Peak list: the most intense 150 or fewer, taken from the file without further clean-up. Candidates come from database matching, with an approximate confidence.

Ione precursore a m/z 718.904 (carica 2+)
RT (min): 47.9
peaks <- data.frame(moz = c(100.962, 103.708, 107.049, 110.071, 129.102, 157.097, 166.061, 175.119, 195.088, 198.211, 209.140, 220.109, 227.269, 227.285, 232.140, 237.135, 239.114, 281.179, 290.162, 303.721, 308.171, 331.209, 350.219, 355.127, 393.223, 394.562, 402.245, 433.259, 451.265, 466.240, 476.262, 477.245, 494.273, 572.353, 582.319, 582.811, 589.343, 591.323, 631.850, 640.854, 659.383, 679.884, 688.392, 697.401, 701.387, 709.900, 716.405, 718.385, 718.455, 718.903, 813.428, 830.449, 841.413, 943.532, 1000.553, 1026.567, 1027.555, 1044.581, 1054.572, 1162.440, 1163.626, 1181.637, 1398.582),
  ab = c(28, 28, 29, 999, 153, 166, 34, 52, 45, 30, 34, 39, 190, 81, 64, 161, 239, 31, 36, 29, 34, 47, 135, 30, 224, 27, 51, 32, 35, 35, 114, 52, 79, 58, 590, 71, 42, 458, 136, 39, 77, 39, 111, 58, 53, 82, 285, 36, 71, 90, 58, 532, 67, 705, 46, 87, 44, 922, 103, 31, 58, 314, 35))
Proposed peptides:
1. [Carbamyl]-LVHTLNGSGLAVGR: 90%
Modifications: carbamylation on the N-terminus; Molecular formula: C61H105N21O19; Share of listed intensity explained: 82%; Cleavages seen: 12 of 13; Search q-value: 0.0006; Measured neutral mass: 1435.793 Da; Residues the ladder does not order: G9-L10
Marked peaks: 110.071 imm H, 129.102 a_1, 157.097 b_1, 175.119 y_1, 209.140 internal VH-CO, 232.140 y_2, 237.135 internal VH, 239.114 internal HT, 331.209 y_3, 393.223 b_3, 402.245 y_4, 451.265 internal VHTL, 466.240 internal HTLN, 476.262 b_4-H2O, 494.273 b_4, 572.353 y_6, 582.319 y_12-H2O++, 582.811 y_12-NH3++, 589.343 b_5-H2O, 591.323 y_12++, 631.850 b_13++, 640.854 y_13++, 659.383 y_7, 709.900 p-H2O++, 716.405 y_8, 718.903 p++, 813.428 y_9-NH3, 830.449 y_9, 943.532 y_10, 1026.567 y_11-H2O, 1027.555 y_11-NH3, 1044.581 y_11, 1163.626 y_12-H2O, 1181.637 y_12

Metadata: The protein sample was treated with trypsin for digestion. The fragmentation method was HCD.